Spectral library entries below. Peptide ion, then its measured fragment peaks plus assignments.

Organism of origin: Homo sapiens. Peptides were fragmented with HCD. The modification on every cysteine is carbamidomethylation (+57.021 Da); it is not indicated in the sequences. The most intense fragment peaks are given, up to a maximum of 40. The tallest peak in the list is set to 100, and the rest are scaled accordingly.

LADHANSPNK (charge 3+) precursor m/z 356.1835
110.072|77 <H immonium>
129.103|61 <y1-H2O>
130.087|24 <y1-NH3>
134.028|15
147.114|21 <y1>
157.134|14 <a2>
175.073|8
175.120|12
181.098|39
209.092|13
209.106|15
212.104|12
237.129|14
253.094|18
261.158|8 <y2>
305.658|29
306.123|13
313.810|11
324.134|24 <ADH internal>
341.180|11 <y3-NH3>
352.107|10
358.210|21 <y3>
370.120|13
376.194|7
384.196|43 <y7^2+>
395.169|10 <ADHA internal>
398.681|7
412.678|18
421.686|30
441.710|15 <y8^2+>
445.243|7 <y4>
459.713|6
468.224|13 <y9-H2O^2+>
468.718|10 <y9-NH3^2+>
473.250|100
474.246|8
477.227|31 <y9^2+>
559.287|10 <y5>
596.243|16
630.325|27 <y6>
Match confidence: confident, 99%

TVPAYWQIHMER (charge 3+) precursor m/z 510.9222
110.072|7 <H immonium>
128.107|7
129.102|6
130.065|3
136.076|17 <Y immonium>
141.102|35 <PA-CO internal>
159.092|15 <W immonium>
169.097|43 <PA internal>
173.129|100 <a2>
175.119|13 <y1>
191.081|8
201.123|17 <b2>
207.113|9
286.634|7 <y4^2+>
304.162|6 <y2>
315.145|8 <WQ internal>
322.154|9 <YW-CO internal>
332.160|17 <PAY internal>
350.150|6 <YW internal>
398.695|3 <y6-NH3^2+>
435.201|19 <y3>
444.217|25 <y10^3+>
478.206|6 <YWQ internal>
490.244|3
491.731|8 <y7-NH3^2+>
500.245|22 <y7^2+>
518.241|3 <PAYW internal>
535.265|4
572.260|40 <y4>
581.776|20 <y8^2+>
617.295|19 <y9^2+>
646.297|7 <PAYWQ internal>
665.824|13 <y10^2+>
685.345|29 <y5>
759.391|5
796.372|7 <y6-NH3>
813.403|40 <y6>
999.482|32 <y7>
1162.550|16 <y8>
1233.585|7 <y9>
Match confidence: confident, 99%

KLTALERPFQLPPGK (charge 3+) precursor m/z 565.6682
120.081|12 <F immonium>
129.102|100 <y1-H2O>
130.086|9 <y1-NH3>
147.113|10 <y1>
197.128|12
197.164|9
200.139|20
215.138|9
284.007|20
288.203|34
292.976|51
294.974|47
301.186|21 <y3>
321.961|9
344.913|37
350.980|26
398.238|79 <y4>
443.002|26
446.927|36
464.955|26
465.217|9
492.267|20
507.966|11
559.997|20 <precursor-NH3^3+>
560.329|23 <precursor-NH3^3+ iso1>
592.844|10 <b10^2+>
600.338|21
604.291|18
676.885|28 <y12^2+>
727.411|76 <y13^2+>
727.912|80 <y13^2+ iso1>
728.889|11
773.369|10
783.950|40 <y14^2+>
789.386|9
886.465|23
902.463|18
929.422|10
1028.603|9
1056.577|27
Match confidence: confident, 99%

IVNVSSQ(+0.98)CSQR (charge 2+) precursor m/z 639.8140
101.072|3 <Q immonium>
110.072|13
120.082|5
129.103|19
130.087|7
133.044|5 <C(cam) immonium>
136.076|11
143.119|3
147.114|13
169.098|6
175.120|14 <y1>
179.049|3
185.166|77 <a2>
186.125|40 <VN-CO internal>
213.088|3
213.161|46 <b2>
214.120|29 <VN internal>
215.104|4
215.140|5
251.152|4
267.109|6
270.146|3
301.154|5 <NVS internal>
327.205|53 <b3>
390.213|5 <y3>
398.278|9 <a4>
426.274|3 <b4>
550.241|11 <y4>
601.309|5
631.301|6 <precursor-NH3^2+>
679.287|10 <y5>
738.832|11
766.321|31 <y6>
768.318|4
831.381|5
853.351|100 <y7>
952.421|20 <y8>
1049.448|5 <y9-NH3>
1050.437|5
1066.464|52 <y9>
Match confidence: confident, 99%

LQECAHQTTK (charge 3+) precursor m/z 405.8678
101.072|12 <Q immonium>
110.072|57 <H immonium>
115.088|15
117.067|15
120.082|24
129.067|18
129.103|62 <y1-H2O>
130.087|36 <y1-NH3>
131.119|51
133.044|47 <C(cam) immonium>
145.062|16
147.114|56 <y1>
175.120|56
183.114|19
204.082|12 <CA-CO internal>
215.050|13
225.125|15 <b2-NH3>
232.076|12 <CA internal>
242.151|24 <b2>
248.163|20 <y2>
266.126|12 <HQ internal>
287.083|17
307.667|18 <y5^2+>
312.180|32
335.150|15
349.211|18 <y3>
401.115|13
423.203|25 <y7^2+>
459.259|14 <y4-H2O>
460.248|14 <y4-NH3>
477.271|19 <y4>
478.719|56 <y8-H2O^2+>
487.723|15 <y8^2+>
534.734|17
542.749|42 <y9-H2O^2+>
543.243|100 <y9-NH3^2+>
609.213|15
614.329|24 <y5>
685.366|22 <y6>
845.400|12 <y7>
Match confidence: confident, 99%